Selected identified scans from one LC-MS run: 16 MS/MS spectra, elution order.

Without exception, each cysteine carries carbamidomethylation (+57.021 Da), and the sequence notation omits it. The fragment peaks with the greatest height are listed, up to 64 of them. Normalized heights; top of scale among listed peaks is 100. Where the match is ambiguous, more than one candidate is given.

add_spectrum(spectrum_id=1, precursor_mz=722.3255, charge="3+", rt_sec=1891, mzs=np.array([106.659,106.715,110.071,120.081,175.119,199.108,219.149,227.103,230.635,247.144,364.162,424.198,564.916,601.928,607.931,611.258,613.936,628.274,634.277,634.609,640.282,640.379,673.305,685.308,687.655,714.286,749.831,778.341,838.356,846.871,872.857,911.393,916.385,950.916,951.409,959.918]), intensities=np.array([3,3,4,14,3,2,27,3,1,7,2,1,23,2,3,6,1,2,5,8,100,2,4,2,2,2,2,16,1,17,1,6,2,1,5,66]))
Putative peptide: FVPEHGEQQHEEEERER
P(correct): 99%
Mods: none; Monoisotopic mass: 2163.9570 Da; Share of listed intensity explained: 82%; Backbone bonds with an ion: 10 of 16
Annotation: 110.071 Imm-H; 120.081 Imm-F; 175.119 y1+; 199.108 int. PE-CO; 219.149 a2+; 227.103 int. PE; 230.635 y3++; 247.144 b2+; 364.162 int. PEH; 424.198 y6++; 607.931 y14+++; 640.282 y15+++; 673.305 y16+++; 685.308 y10++; 749.831 y11++; 778.341 y12++; 838.356 y13-NH3++; 846.871 y13++; 911.393 y14++; 950.916 y15-H2O++; 951.409 y15-NH3++; 959.918 y15++

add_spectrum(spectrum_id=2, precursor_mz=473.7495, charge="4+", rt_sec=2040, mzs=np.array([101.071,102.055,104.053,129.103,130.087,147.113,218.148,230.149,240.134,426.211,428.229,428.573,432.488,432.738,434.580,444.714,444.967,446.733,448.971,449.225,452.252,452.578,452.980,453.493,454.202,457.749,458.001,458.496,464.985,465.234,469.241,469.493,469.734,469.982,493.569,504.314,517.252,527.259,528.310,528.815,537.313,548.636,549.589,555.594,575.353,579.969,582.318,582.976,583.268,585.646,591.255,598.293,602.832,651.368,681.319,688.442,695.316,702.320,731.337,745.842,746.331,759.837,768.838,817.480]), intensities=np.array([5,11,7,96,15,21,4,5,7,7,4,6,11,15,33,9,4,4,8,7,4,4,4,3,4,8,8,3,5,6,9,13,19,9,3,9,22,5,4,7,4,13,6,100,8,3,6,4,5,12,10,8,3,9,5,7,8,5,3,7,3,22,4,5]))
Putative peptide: M[+15.9949]TARDPMQKELATQKK
P(correct): 98%
Mods: oxidation on M1; Monoisotopic mass: 1890.9656 Da; Share of listed intensity explained: 45%; Backbone bonds with an ion: 10 of 15
Annotation: 101.071 Imm-Q; 102.055 Imm-E; 104.053 Imm-M; 129.103 y1-H2O+; 130.087 y1-NH3+; 147.113 y1+; 230.149 y6+++; 434.580 y11+++; 457.749 parent-CH4SO++++; 458.001 parent-CH4SO++++ M+1; 469.241 parent-H2O++++; 469.493 parent-NH3++++; 504.314 y4+; 527.259 b5-CH4SO+; 528.310 y9-H2O++; 537.313 y9++; 548.636 y14+++; 575.353 y5+; 582.318 y15+++; 591.255 b5+; 602.832 y10++; 651.368 y11++; 688.442 y6+; 817.480 y7+

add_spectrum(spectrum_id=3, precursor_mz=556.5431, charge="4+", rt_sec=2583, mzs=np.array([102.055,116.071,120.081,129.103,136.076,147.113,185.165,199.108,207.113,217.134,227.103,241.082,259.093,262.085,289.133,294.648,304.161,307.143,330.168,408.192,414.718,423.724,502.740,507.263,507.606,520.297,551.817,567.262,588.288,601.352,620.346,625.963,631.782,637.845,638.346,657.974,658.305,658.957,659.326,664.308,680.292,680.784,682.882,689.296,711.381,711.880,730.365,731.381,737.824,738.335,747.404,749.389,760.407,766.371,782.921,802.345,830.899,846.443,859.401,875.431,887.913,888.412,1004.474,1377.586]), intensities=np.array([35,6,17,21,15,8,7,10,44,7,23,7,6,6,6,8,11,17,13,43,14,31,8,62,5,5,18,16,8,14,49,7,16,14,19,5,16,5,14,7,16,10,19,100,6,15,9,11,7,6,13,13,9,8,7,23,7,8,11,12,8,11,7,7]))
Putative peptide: HHLAEAAEYVGQKTKEVGQK
P(correct): 90%
Mods: none; Monoisotopic mass: 2222.1444 Da; Share of listed intensity explained: 22%; Backbone bonds with an ion: 7 of 19
Annotation: 102.055 Imm-E; 129.103 y1-H2O+; 136.076 Imm-Y; 147.113 y1+; 294.648 b5++; 330.168 b6++; 502.740 b9-H2O++; 551.817 y10++; 588.288 b5+; 601.352 y11++; 659.326 b6+; 682.882 y12++; 730.365 b7+; 747.404 y13++; 782.921 y14++; 859.401 b8+

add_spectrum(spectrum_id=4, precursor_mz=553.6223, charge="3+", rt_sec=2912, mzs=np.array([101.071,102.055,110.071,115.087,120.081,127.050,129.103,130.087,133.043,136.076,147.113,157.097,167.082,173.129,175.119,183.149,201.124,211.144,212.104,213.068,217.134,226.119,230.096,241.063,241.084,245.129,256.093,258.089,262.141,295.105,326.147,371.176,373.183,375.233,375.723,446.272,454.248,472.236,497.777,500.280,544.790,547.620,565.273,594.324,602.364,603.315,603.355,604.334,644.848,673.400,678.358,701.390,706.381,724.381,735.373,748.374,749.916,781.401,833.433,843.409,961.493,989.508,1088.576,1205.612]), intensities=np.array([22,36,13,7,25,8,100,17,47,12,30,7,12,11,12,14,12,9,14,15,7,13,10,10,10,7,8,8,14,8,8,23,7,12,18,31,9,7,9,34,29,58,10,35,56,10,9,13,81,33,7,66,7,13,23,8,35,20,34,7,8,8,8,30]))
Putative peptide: CPLTVVQSRNELDK
P(correct): 99%
Mods: only the fixed ones; Monoisotopic mass: 1657.8458 Da; Share of listed intensity explained: 53%; Backbone bonds with an ion: 8 of 13
Annotation: 101.071 Imm-Q; 102.055 Imm-E; 129.103 y1-H2O+; 130.087 y1-NH3+; 133.043 a1+; 147.113 y1+; 230.096 a2+; 258.089 b2+; 262.141 y2+; 371.176 b3+; 500.280 y13+++; 544.790 y9++; 547.620 parent-H2O+++; 594.324 y10++; 644.848 y11++; 701.390 y12++; 749.916 y13++; 781.401 b7-NH3+; 989.508 y8+; 1088.576 y9+

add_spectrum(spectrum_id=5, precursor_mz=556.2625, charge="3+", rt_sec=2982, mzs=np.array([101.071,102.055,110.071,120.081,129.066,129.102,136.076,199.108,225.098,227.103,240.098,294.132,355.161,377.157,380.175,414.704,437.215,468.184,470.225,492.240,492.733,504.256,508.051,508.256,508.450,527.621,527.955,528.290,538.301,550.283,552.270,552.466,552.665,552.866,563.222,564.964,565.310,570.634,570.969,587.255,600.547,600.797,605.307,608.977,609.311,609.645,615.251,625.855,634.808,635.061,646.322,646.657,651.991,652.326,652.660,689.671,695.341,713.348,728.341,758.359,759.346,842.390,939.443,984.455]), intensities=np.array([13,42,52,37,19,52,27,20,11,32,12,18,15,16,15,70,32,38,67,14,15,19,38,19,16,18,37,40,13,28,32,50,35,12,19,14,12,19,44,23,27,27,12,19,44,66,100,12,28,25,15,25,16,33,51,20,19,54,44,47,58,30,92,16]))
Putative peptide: SHDQFLPEYSSQTK
P(correct): 99%
Mods: none; Monoisotopic mass: 1665.7635 Da; Share of listed intensity explained: 37%; Backbone bonds with an ion: 7 of 13
Annotation: 101.071 Imm-Q; 102.055 Imm-E; 110.071 Imm-H; 120.081 Imm-F; 129.102 y1-H2O+; 136.076 Imm-Y; 225.098 b2+; 468.184 b4+; 470.225 y8++; 550.283 y5+; 587.255 a5+; 615.251 b5+; 695.341 y6-H2O+; 713.348 y6+; 728.341 b6+; 842.390 y7+; 939.443 y8+

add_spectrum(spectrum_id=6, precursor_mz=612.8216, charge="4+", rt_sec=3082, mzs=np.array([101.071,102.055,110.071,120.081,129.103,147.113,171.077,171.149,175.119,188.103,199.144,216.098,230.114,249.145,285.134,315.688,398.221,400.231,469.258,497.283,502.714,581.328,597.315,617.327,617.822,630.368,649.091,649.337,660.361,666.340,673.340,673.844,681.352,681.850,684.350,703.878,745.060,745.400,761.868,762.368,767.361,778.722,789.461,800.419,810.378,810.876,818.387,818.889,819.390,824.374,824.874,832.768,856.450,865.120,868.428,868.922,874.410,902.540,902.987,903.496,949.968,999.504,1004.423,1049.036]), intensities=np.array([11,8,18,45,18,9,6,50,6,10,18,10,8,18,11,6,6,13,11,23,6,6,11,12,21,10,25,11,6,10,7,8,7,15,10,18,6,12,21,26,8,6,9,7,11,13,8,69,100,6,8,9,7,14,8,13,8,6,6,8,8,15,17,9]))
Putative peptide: NTGNEKPSTISSATSAIADKAVSAK
P(correct): 90%
Mods: none; Monoisotopic mass: 2447.2504 Da; Share of listed intensity explained: 15%; Backbone bonds with an ion: 7 of 24
Annotation: 102.055 Imm-E; 129.103 y1-H2O+; 147.113 y1+; 188.103 a2+; 216.098 b2+; 581.328 y12++; 660.361 y14++; 703.878 y15++; 745.060 y23+++; 745.400 y23+++ M+1; 810.378 b8-H2O+; 902.540 y9+; 902.987 y19++; 903.496 y19++ M+1

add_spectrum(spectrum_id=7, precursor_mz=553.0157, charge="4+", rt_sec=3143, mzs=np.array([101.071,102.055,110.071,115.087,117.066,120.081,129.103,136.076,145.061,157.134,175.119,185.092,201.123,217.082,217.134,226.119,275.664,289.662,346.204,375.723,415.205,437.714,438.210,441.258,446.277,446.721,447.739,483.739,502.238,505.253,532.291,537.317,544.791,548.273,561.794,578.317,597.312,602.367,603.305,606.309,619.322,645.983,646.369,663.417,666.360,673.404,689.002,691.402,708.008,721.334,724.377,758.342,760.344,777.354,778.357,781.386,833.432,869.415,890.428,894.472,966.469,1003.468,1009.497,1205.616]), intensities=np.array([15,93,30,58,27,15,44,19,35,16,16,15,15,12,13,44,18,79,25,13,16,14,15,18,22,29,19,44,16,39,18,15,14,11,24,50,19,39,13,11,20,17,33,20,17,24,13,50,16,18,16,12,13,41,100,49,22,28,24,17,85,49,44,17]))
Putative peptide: SGEERAQEEAIDIDESKFR
P(correct): 99%
Mods: none; Monoisotopic mass: 2208.0295 Da; Share of listed intensity explained: 29%; Backbone bonds with an ion: 12 of 18
Annotation: 101.071 Imm-Q; 102.055 Imm-E; 117.066 a2+; 120.081 Imm-F; 145.061 b2+; 175.119 y1+; 217.134 y3-NH3++; 447.739 y7++; 505.253 y8++; 537.317 y4+; 561.794 y9++; 597.312 y10++; 645.983 y16+++; 666.360 y5+; 689.002 y17+++; 708.008 y18+++; 758.342 b7+; 781.386 y6+; 894.472 y7+; 1009.497 y8+

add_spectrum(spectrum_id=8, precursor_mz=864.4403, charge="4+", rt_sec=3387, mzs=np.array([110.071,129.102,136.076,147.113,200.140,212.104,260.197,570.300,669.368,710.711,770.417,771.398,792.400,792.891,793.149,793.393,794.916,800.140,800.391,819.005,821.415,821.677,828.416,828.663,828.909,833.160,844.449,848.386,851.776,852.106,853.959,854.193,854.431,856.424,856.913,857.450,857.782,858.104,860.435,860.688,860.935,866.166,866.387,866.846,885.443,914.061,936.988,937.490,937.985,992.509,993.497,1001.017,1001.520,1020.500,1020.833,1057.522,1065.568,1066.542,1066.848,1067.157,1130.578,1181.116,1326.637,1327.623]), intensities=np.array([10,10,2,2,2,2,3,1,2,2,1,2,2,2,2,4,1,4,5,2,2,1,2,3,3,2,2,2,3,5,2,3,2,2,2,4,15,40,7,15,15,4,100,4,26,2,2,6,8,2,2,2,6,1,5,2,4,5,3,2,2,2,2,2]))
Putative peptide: TGRGPTVTDPNTEKQGEVFYVPRDENLGHLK
P(correct): 90%
Mods: none; Monoisotopic mass: 3453.7277 Da; Share of listed intensity explained: 18%; Backbone bonds with an ion: 9 of 30
Annotation: 110.071 Imm-H; 129.102 y1-H2O+; 136.076 Imm-Y; 147.113 y1+; 260.197 y2+; 570.300 b6+; 669.368 b7+; 770.417 b8+; 857.450 a9+; 885.443 b9+; 936.988 y16++; 992.509 y17-NH3++; 1001.017 y17++; 1326.637 b13+

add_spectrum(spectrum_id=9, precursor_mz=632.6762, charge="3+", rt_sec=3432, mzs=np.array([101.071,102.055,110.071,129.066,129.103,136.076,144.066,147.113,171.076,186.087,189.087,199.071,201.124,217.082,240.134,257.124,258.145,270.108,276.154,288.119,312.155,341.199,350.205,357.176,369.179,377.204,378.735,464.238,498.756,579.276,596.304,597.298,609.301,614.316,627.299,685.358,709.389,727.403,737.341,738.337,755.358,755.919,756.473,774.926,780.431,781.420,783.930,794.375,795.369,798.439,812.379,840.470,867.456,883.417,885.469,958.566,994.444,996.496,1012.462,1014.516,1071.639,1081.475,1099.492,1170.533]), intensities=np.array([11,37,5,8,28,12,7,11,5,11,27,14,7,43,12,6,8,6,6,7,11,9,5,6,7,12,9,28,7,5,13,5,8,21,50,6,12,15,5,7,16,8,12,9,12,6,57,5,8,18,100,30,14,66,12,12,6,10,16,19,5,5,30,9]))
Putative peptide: DTIGSVDHITTPLAEKAK
P(correct): 90%
Mods: none; Monoisotopic mass: 1895.0000 Da; Share of listed intensity explained: 31%; Backbone bonds with an ion: 6 of 17
Annotation: 102.055 Imm-E; 110.071 Imm-H; 129.103 y1-H2O+; 147.113 y1+; 189.087 a2+; 199.071 b2-H2O+; 201.124 y2-NH3+; 217.082 b2+; 312.155 b3-H2O+; 369.179 b4-H2O+; 378.735 y7++; 774.926 y15-H2O++; 783.930 y15++; 840.470 y16++; 958.566 y9+; 1071.639 y10+
Another precursor seems to contribute: EKLQDIASEAGQYSTEK (3+, m/z 632.98): 258.145 b2+; 276.154 y2+; 377.204 y3+; 464.238 y4+; 614.316 b5+; 627.299 y5+; 727.403 b6+; 755.358 y6+; 798.439 b7+; 812.379 y7+; 883.417 y8+; 885.469 b8+; 1012.462 y9+; 1014.516 b9+; 1099.492 y10+; 1170.533 y11+

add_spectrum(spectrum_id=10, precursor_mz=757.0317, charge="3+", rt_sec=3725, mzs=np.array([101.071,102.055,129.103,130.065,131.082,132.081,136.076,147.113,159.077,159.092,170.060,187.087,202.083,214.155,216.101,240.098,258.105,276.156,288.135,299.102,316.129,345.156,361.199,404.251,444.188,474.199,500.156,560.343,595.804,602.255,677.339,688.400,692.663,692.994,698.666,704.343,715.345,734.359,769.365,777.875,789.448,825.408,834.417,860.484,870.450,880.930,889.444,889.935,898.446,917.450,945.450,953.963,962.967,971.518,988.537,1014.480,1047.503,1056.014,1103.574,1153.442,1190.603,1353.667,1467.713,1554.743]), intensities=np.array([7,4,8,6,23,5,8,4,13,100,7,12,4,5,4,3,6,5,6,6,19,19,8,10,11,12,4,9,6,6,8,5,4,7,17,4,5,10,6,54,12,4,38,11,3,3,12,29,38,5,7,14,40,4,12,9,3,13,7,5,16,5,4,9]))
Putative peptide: SAWEQISNYSDQATQGVKEK
P(correct): 99%
Mods: none; Monoisotopic mass: 2268.0659 Da; Share of listed intensity explained: 83%; Backbone bonds with an ion: 17 of 19
Annotation: 101.071 Imm-Q; 102.055 Imm-E; 129.103 y1-H2O+; 131.082 a2+; 136.076 Imm-Y; 147.113 y1+; 159.077 b2+; 159.092 Imm-W; 202.083 int. SN; 276.156 y2+; 288.135 int. WE-CO; 316.129 int. WE; 345.156 b3+; 404.251 y3+; 444.188 int. WEQ; 474.199 b4+; 560.343 y5+; 595.804 y11++; 602.255 b5+; 677.339 y12++; 688.400 y6+; 704.343 y18+++; 715.345 b6+; 734.359 y13++; 769.365 y14-NH3++; 777.875 y14++; 789.448 y7+; 825.408 y15-H2O++; 834.417 y15++; 860.484 y8+; 889.444 y16-H2O++; 889.935 y16-NH3++; 898.446 y16++; 953.963 y17-H2O++; 962.967 y17++; 971.518 y9-NH3+; 988.537 y9+; 1047.503 y18-NH3++; 1056.014 y18++; 1103.574 y10+; 1190.603 y11+; 1353.667 y12+; 1467.713 y13+; 1554.743 y14+

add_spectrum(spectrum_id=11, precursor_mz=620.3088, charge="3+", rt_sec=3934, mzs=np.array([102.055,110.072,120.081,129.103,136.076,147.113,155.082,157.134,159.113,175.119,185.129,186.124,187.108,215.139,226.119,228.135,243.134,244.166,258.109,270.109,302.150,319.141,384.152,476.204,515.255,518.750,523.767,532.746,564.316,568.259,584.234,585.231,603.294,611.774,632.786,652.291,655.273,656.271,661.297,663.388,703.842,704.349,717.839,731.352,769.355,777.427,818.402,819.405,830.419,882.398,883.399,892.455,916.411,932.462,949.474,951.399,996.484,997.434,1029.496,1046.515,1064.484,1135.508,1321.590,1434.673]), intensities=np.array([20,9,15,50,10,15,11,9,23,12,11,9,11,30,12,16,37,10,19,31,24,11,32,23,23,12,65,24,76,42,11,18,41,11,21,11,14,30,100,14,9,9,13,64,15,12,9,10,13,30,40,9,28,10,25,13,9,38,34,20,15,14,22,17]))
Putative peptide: KVSPEMEDLVGAPEMAR
P(correct): 90%
Mods: none; Monoisotopic mass: 1857.8965 Da; Share of listed intensity explained: 18%; Backbone bonds with an ion: 5 of 16
Annotation: 102.055 Imm-E; 175.119 y1+; 302.150 y5++; 515.255 b9++; 603.294 y5+; 731.352 y7+; 830.419 y8+; 916.411 b8+; 1029.496 b9+

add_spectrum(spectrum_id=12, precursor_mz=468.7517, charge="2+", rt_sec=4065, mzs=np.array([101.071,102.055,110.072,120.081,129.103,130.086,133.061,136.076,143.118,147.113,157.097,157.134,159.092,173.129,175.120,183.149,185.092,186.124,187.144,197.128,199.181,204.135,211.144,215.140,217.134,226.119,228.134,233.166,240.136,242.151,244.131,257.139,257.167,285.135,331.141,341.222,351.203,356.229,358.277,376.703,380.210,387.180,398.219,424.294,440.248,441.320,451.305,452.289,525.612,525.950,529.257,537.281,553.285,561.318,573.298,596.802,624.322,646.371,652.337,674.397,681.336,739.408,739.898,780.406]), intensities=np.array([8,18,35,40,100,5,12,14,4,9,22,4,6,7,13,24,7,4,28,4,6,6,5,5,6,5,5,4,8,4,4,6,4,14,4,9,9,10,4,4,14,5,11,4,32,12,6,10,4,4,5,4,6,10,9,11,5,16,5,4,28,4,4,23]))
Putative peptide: GVVGSWFGK
P(correct): 99%
Mods: none; Monoisotopic mass: 935.4865 Da; Share of listed intensity explained: 38%; Backbone bonds with an ion: 7 of 8
Annotation: 120.081 Imm-F; 129.103 a2+; 130.086 y1-NH3+; 147.113 y1+; 157.097 b2+; 159.092 Imm-W; 186.124 y2-H2O+; 204.135 y2+; 226.119 int. VGS-H2O; 244.131 int. VGS; 331.141 int. GSW; 351.203 y3+; 537.281 y4+; 624.322 y5+; 681.336 y6+; 780.406 y7+

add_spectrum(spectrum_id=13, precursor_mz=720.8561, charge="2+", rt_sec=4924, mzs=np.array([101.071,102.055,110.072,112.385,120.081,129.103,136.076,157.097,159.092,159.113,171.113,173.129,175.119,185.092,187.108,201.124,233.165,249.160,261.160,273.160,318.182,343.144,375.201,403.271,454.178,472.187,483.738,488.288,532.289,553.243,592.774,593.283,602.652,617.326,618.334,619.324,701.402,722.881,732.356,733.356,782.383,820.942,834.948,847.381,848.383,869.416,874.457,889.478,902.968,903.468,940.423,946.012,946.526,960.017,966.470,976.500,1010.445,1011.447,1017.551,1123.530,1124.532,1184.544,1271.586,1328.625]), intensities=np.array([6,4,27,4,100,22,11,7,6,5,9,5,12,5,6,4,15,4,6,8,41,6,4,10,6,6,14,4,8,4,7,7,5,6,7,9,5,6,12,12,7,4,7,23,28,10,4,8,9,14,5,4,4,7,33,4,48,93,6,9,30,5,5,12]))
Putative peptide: LGFIYDDELAER
P(correct): 99%
Mods: none; Monoisotopic mass: 1439.6933 Da; Share of listed intensity explained: 34%; Backbone bonds with an ion: 9 of 11
Annotation: 102.055 Imm-E; 120.081 Imm-F; 136.076 Imm-Y; 171.113 b2+; 175.119 y1+; 318.182 b3+; 375.201 y3+; 488.288 y4+; 617.326 y5+; 732.356 y6+; 847.381 y7+; 1010.445 y8+; 1123.530 y9+

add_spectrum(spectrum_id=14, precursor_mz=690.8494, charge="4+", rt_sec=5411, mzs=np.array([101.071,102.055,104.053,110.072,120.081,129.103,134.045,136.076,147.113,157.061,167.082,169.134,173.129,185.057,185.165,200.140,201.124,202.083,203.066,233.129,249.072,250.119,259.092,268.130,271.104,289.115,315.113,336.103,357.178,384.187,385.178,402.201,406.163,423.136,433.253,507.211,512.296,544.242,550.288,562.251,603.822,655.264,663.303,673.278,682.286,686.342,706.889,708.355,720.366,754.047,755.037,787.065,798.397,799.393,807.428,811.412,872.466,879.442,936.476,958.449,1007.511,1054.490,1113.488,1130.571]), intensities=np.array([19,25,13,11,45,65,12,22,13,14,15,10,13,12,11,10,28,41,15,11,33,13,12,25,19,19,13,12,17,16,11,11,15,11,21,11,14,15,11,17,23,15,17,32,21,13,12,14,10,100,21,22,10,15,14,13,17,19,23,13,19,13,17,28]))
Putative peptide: SNSLVPYELHEVADAKAEVIDDFAK
P(correct): 99%
Mods: none; Monoisotopic mass: 2759.3654 Da; Share of listed intensity explained: 54%; Backbone bonds with an ion: 13 of 24
Annotation: 102.055 Imm-E; 110.072 Imm-H; 120.081 Imm-F; 129.103 y1-H2O+; 136.076 Imm-Y; 147.113 y1+; 185.057 b2-NH3+; 200.140 y2-H2O+; 201.124 y2-NH3+; 202.083 b2+; 271.104 b3-H2O+; 289.115 b3+; 357.178 int. VADA; 384.187 b4-H2O+; 385.178 b4-NH3+; 402.201 b4+; 603.822 y11++; 686.342 parent-H2O++++; 708.355 y6+; 720.366 b13++; 754.047 y20+++; 787.065 y21+++; 799.393 b22+++; 807.428 y7+; 879.442 y16++; 936.476 y8+; 1007.511 y9+; 1130.571 y20++

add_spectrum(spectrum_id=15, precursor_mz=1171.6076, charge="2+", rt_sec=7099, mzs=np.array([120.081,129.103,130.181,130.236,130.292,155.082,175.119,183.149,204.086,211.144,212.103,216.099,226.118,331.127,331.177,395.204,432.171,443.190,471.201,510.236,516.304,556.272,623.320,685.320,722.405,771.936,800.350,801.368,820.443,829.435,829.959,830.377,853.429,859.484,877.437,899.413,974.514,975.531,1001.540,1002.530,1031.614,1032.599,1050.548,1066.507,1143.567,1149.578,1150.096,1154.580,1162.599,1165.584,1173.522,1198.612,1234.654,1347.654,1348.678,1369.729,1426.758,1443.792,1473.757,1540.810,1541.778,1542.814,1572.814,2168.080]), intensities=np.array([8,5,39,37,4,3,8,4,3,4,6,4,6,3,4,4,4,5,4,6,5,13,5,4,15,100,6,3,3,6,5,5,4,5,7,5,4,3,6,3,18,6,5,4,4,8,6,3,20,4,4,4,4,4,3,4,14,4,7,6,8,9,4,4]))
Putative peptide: [+42.0106]-ANTNLEDVPSLDLMTELLRR
P(correct): 90%
Mods: acetylation on the N-terminus; Monoisotopic mass: 2341.1948 Da; Share of listed intensity explained: 44%; Backbone bonds with an ion: 7 of 19
Annotation: 175.119 y1+; 216.099 int. NT; 443.190 b4+; 556.272 b5+; 685.320 b6+; 722.405 y12++; 771.936 y13++; 800.350 b7+; 820.443 y14-H2O++; 829.435 y14++; 899.413 b8+; 1031.614 y8+; 1162.599 parent-H2O++; 1426.758 y12-NH3+; 1443.792 y12+; 2168.080 b19+

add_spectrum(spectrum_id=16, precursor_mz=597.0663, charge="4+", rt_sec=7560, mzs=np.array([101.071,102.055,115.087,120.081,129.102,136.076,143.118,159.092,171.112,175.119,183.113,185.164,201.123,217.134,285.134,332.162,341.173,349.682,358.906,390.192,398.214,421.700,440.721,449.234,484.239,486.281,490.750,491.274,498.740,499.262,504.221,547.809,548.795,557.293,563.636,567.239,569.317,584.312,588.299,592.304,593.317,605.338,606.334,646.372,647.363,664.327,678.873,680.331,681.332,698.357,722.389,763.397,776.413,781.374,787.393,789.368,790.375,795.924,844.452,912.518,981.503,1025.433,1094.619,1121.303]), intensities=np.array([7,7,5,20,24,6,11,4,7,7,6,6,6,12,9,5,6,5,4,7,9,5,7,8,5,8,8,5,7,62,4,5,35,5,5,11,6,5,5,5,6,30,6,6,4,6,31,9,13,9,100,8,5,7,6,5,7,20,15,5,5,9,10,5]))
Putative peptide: QVKNNNPFSFLVPPQESQRR
P(correct): 90%
Mods: none; Monoisotopic mass: 2384.2349 Da; Share of listed intensity explained: 55%; Backbone bonds with an ion: 9 of 19
Annotation: 101.071 a1+; 102.055 Imm-E; 120.081 Imm-F; 175.119 y1+; 332.162 int. PFS; 341.173 b6-NH3++; 349.682 b6++; 490.750 y8-NH3++; 499.262 y8++; 548.795 y9++; 584.312 b5+; 605.338 y10++; 678.873 y11++; 681.332 b6-NH3+; 698.357 b6+; 722.389 y12++; 795.924 y13++; 844.452 y14++

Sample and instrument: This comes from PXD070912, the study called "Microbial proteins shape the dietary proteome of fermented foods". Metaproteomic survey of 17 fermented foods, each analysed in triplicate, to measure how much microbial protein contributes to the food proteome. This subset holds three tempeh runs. Sample conditions: material: tempeh; extract: SDS lysate, S-Trap tryptic peptides. Digestion: trypsin. Tandem mass spectra were obtained on Orbitrap Exploris 480 by means of HCD fragmentation.